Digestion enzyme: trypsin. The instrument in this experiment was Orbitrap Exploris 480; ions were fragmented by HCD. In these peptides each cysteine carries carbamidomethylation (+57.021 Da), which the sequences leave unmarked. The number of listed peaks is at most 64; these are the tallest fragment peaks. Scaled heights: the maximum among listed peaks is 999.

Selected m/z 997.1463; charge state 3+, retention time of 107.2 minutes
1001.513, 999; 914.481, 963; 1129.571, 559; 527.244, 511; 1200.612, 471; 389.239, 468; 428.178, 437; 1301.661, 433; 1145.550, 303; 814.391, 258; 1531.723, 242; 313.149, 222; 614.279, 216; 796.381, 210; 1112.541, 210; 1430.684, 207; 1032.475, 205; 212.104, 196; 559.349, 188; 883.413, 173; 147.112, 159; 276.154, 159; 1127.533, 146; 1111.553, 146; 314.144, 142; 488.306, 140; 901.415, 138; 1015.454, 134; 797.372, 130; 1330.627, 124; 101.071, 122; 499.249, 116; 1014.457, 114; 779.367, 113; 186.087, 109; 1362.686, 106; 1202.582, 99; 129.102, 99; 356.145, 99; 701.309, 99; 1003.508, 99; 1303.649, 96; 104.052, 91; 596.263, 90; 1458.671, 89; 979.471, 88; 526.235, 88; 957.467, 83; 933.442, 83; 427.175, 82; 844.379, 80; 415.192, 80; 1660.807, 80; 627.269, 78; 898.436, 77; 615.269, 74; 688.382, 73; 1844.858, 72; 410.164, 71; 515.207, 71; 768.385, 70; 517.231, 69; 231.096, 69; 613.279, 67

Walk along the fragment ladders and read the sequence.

With a charge of 3+, the precursor at m/z 997.1463 amounts to 2988.417 Da as a neutral molecule.

y series | from C-terminus | start H2O + H+ (19.018):
y1 147.112: +128.094 = K
y2 276.154: +129.042 = E
y3 389.239: +113.085 = L/I
y4 488.306: +99.067 = V
y5 559.349: +71.043 = A
y6 688.382: +129.033 = E
y8 914.481: +226.099 = a gap that may be E + P (this step gives no order)
y9 1001.513: +87.032 = S
y10 1129.571: +128.058 = Q
y11 1200.612: +71.041 = A
y12 1301.661: +101.049 = T
y13 1430.684: +129.023 = E
y14 1531.723: +101.039 = T
y? 1844.858: +313.135 = an unresolved gap
The whole peptide (MH+) lies 1144.57 above the last y ion, matching an unresolved gap

Starting from a proton (1.007), the b series reads from the N-terminus:
b2 212.104: +211.097 = a gap that may be N + P (this step gives no order)
b3 313.149: +101.045 = T
b4 428.178: +115.029 = D
b5 527.244: +99.066 = V
b6 614.279: +87.035 = S
b7 701.309: +87.030 = S
b8 814.391: +113.082 = L/I
b9 901.415: +87.024 = S
b10 1032.475: +131.060 = M
b11 1145.550: +113.075 = L/I
b12 1202.582: +57.032 = G
b13 1330.627: +128.045 = Q
b14 1458.671: +128.044 = Q

Result: [211.097 Da]TDVSSLSMLGQQTETAQS[226.099 Da]EAVLEK, incomplete where a mass is shown. L stands for leucine or isoleucine, which have the same mass.

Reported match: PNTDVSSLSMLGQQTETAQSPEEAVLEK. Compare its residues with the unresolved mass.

The gap of 211.097 is PN, calculated 211.096.
The gap of 226.099 is PE, calculated 226.095.
Its calculated mass is 2988.423 Da, and the precursor gives 2988.417.

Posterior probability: 99%
Annotation: 101.071 is Imm-Q | 104.052 is Imm-M | 129.102 is y1-H2O | 147.112 is y1 | 186.087 is internal GQ | 212.104 is b2 | 231.096 is internal TE | 276.154 is y2 | 313.149 is b3 | 314.144 is internal GQQ | 356.145 is internal PEE | 389.239 is y3 | 410.164 is b4-H2O | 415.192 is internal GQQT | 428.178 is b4 | 488.306 is y4 | 499.249 is a5 | 527.244 is b5 | 559.349 is y5 | 596.263 is b6-H2O | 614.279 is b6 | 688.382 is y6 | 701.309 is b7 | 796.381 is b8-H2O | 797.372 is b8-NH3 | 814.391 is b8 | 883.413 is b9-H2O | 901.415 is b9 | 914.481 is y8 | 979.471 is y18^2 | 1001.513 is y9 | 1014.457 is b10-H2O | 1015.454 is b10-NH3 | 1032.475 is b10 | 1111.553 is y10-H2O | 1112.541 is y10-NH3 | 1127.533 is b11-H2O | 1129.571 is y10 | 1145.550 is b11 | 1200.612 is y11 | 1202.582 is b12 | 1301.661 is y12 | 1330.627 is b13 | 1430.684 is y13 | 1458.671 is b14 | 1531.723 is y14 | 1844.858 is y17